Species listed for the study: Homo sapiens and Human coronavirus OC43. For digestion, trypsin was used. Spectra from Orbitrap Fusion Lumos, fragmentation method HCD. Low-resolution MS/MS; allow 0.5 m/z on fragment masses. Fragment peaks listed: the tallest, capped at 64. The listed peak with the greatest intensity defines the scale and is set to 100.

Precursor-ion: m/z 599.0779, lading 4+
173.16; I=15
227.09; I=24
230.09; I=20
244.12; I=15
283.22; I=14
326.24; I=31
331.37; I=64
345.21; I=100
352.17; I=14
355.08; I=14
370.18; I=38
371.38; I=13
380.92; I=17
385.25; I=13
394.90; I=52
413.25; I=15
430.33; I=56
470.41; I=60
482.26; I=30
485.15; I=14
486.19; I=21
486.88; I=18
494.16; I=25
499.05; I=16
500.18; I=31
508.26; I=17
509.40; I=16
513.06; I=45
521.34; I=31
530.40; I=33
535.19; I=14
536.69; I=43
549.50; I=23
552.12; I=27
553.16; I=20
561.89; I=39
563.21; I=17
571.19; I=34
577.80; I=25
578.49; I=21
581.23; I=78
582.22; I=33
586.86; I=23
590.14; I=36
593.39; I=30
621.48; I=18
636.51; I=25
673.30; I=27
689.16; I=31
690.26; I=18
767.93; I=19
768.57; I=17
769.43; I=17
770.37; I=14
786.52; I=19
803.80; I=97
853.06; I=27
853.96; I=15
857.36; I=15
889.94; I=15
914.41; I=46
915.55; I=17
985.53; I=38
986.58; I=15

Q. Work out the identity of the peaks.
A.
- 673.30: y6
- 786.52: y7 +L
- 857.36: y8 +A
- 914.41: y9 +G
- 985.53: y10 +A
- 561.89: y11(2+) +H
- 767.93: y15(2+)
- 803.80: y16(2+) +A
- 853.06: y17(2+) +V
- 552.12: b5
- 689.16: b6 +H
- 345.21: b6(2+)
- 394.90: b7(2+) +V
- 430.33: b8(2+) +A
- 486.88: b9(2+) +L
- 530.40: b10(2+) +S
- 586.86: b11(2+) +L
- 636.51: b12(2+) +V
- 470.41: b13(3+) +H
- 494.16: b14(3+) +A
- 513.06: b15(3+) +G
- 536.69: b16(3+) +A
- 593.39: b18(3+) +LG
- 485.15: y4-H2O
- 486.19: y4-NH3
- 577.80: b11-H2O(2+)
- 690.26: b6 13C
- 915.55: y9 13C
- 986.58: y10 13C

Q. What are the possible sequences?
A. HEDLGHVALSLVHAGALGIEQVK (confident, 99%)

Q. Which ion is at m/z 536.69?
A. m/z 536.69, ion b16(3+), the first 16 residues (HEDLGHVALSLVHAGA), charge 3+.

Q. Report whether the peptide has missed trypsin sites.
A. None present.

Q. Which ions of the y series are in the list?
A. y6, y7, y8, y9, y10, y11, y15, y16 and y17.